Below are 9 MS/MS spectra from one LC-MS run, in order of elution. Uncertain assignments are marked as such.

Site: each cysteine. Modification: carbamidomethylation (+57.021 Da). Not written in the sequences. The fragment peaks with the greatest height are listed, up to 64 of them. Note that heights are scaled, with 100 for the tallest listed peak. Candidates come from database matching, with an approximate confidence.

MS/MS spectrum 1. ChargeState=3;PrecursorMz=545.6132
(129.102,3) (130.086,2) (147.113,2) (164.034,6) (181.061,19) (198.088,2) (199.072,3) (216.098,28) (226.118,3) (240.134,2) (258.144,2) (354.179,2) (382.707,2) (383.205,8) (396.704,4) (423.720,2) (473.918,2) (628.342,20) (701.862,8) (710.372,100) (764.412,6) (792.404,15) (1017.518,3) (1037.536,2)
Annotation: 129.10 = y1-H2O; 130.09 = y1-NH3; 147.11 = y1; 198.09 = b2-H2O; 199.07 = b2-NH3; 216.10 = b2; 226.12 = int. QP; 258.14 = y2-NH3; 354.18 = int. QPQ; 383.21 = int. PER; 473.92 = y12+++; 628.34 = y5; 701.86 = y12-NH3++; 710.37 = y12++; 1037.54 = y9
Proposed sequence: SQPERPSPQPQQQK, strong, 90%
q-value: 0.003
From protein: Tetratricopeptide repeat protein 14 (NEZAVI_LOCUS100, A0A9P0GYU4)
Order taken from the database: S1-Q2, P3-R5, P6-Q9, P10-Q13

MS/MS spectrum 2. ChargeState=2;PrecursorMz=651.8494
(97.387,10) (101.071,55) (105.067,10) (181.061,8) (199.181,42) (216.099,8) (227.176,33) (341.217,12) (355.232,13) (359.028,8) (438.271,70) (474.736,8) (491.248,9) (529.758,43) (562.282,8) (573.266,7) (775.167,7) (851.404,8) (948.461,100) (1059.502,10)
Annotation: 101.07 = immonium Q; 199.18 = a2; 216.10 = int. SQ; 227.18 = b2; 355.23 = b3; 474.74 = y9++; 491.25 = y4; 529.76 = y10-H2O++; 562.28 = y5; 851.40 = y8; 948.46 = y9; 1059.50 = y10-NH3
Proposed sequence: LIQPSTTASQEK, strong, 90%
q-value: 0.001
From protein: FHA domain-containing protein (NEZAVI_LOCUS13663, A0A9P0HMF9)
Order taken from the database: S5-T7, S9-K12

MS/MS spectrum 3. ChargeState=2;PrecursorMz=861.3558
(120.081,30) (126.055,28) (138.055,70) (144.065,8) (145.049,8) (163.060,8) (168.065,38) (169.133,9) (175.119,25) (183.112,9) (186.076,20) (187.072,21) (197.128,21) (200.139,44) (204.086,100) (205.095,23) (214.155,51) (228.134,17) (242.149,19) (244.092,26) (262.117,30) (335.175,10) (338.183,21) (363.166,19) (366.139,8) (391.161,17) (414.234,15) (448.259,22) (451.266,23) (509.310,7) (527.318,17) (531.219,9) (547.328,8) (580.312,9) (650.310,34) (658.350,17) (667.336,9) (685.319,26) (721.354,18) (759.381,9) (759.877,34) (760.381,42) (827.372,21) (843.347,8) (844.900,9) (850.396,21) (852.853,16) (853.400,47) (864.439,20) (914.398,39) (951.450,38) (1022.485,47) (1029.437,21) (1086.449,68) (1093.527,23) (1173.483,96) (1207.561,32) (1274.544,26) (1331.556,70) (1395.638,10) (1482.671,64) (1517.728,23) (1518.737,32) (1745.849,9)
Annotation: none made
Proposed sequence: unidentified

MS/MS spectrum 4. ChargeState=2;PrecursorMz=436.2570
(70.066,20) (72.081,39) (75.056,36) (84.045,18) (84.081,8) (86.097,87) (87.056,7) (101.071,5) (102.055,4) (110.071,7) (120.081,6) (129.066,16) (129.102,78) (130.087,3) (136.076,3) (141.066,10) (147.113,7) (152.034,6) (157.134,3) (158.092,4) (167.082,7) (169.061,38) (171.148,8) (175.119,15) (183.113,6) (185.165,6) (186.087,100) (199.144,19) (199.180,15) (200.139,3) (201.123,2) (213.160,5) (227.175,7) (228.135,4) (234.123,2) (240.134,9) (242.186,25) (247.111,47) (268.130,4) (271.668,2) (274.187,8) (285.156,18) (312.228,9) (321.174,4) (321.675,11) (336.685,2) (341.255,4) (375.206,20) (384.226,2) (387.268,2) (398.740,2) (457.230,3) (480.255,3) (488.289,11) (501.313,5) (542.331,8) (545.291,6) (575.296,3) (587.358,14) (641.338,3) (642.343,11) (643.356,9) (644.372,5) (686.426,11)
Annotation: 72.08 = immonium V; 84.08 = immonium K-NH3; 87.06 = immonium N; 129.10 = y1-H2O; 130.09 = y1-NH3; 147.11 = y1; 158.09 = a2; 169.06 = b2-NH3; 186.09 = b2; 268.13 = b3-NH3; 285.16 = b3; 384.23 = b4; 488.29 = y4; 587.36 = y5; 686.43 = y6
Proposed sequence: ANVVANRK, very weak, 30%

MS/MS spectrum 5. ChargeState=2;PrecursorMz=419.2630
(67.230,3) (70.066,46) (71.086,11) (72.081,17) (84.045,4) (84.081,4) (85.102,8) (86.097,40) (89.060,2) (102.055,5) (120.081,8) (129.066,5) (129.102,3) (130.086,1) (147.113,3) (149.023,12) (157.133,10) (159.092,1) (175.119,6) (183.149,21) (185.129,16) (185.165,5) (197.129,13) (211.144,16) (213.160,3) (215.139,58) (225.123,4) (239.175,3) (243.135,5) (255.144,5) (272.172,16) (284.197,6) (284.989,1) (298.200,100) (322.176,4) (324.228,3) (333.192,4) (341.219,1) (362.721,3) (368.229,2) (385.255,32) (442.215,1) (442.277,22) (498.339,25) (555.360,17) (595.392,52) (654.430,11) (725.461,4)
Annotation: 70.07 = immonium P; 84.05 = immonium E-H2O; 86.10 = immonium L/I; 102.06 = a1; 175.12 = y1; 183.15 = int. IP-CO; 211.14 = int. IP; 215.14 = a2; 225.12 = b2-H2O; 243.14 = b2; 255.14 = y2-NH3; 272.17 = y2; 298.20 = y5++; 322.18 = b3-H2O; 324.23 = int. IPL; 368.23 = y3-NH3; 385.26 = y3; 498.34 = y4; 595.39 = y5
Proposed sequence: EIPLLPR, strong, 85%
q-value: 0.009
From protein: glutamine--fructose-6-phosphate transaminase (isomerizing) (NEZAVI_LOCUS15056, A0A9P0MXF1)
Order taken from the database: E1-I2
Likely also present: LAVLGPLR, 2+, precursor 419.78. Ions: 185.13 = b2; 284.20 = b3; 442.28 = y4; 555.36 = y5; 654.43 = y6; 725.46 = y7

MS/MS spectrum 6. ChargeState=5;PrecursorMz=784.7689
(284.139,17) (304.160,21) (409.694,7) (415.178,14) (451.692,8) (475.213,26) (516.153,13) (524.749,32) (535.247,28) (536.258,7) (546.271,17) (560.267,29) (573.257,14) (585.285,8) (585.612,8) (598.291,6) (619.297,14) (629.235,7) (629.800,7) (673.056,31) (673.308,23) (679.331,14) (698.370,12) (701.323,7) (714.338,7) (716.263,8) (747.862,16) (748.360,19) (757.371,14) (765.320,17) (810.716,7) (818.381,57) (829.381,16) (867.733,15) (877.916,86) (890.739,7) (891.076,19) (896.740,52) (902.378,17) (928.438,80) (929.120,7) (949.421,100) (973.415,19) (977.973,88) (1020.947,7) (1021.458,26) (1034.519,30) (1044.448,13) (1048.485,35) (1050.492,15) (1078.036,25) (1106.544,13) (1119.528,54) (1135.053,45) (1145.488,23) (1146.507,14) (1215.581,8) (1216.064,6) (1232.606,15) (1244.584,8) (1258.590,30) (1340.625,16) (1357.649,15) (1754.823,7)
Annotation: none made
Proposed sequence: unassigned

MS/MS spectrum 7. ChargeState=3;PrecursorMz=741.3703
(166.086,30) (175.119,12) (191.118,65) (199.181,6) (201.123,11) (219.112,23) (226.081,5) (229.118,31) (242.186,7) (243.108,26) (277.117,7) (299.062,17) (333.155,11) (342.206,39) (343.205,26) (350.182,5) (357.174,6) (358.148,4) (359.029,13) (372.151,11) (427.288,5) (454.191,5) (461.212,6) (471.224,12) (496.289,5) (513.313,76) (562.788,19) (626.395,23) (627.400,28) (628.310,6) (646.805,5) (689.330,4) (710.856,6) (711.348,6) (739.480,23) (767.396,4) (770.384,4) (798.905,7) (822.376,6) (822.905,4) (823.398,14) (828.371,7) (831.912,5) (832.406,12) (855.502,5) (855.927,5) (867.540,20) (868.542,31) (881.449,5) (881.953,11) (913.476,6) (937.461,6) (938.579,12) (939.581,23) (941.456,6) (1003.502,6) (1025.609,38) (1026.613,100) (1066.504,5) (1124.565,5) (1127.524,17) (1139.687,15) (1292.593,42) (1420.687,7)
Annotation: none made
Proposed sequence: no reliable match
Some peaks fit a peptide that may have been co-isolated: LDLISAQLLPQIR, 2+, precursor 740.45. Ions: 175.12 = y1; 229.12 = b2; 513.31 = y4; 626.40 = y5; 739.48 = y6; 867.54 = y7; 938.58 = y8; 1025.61 = y9

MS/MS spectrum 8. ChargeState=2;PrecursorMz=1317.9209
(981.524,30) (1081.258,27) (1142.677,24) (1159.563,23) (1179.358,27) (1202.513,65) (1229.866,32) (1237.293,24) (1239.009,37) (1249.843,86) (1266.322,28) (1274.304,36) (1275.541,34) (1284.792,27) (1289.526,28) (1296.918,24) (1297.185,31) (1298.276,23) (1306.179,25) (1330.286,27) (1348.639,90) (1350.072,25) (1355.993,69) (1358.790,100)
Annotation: none made
Proposed sequence: none found

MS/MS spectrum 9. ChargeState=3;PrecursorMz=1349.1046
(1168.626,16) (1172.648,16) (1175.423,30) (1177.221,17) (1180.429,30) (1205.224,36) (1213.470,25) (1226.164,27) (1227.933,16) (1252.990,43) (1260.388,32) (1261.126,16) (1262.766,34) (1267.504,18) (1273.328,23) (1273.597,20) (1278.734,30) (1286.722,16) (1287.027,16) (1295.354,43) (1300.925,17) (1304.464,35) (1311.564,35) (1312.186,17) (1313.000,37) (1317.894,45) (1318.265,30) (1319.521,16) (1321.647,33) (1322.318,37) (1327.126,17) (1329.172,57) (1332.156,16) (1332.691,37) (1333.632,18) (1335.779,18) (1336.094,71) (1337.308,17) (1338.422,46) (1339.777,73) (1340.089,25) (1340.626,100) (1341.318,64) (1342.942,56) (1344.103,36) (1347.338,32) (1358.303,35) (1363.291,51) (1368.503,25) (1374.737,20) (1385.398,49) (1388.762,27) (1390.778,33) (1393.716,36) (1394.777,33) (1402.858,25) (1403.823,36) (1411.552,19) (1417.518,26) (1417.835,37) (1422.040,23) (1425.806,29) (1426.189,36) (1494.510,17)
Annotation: none made
Proposed sequence: none found

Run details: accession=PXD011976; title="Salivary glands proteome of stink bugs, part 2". Sample origin: Nezara viridula. The sample: material: salivary glands; sex and stage: mature female; extract: soluble protein extract, trypsin digest. Protein cleavage by trypsin. Instrument for these spectra: Q Exactive Plus.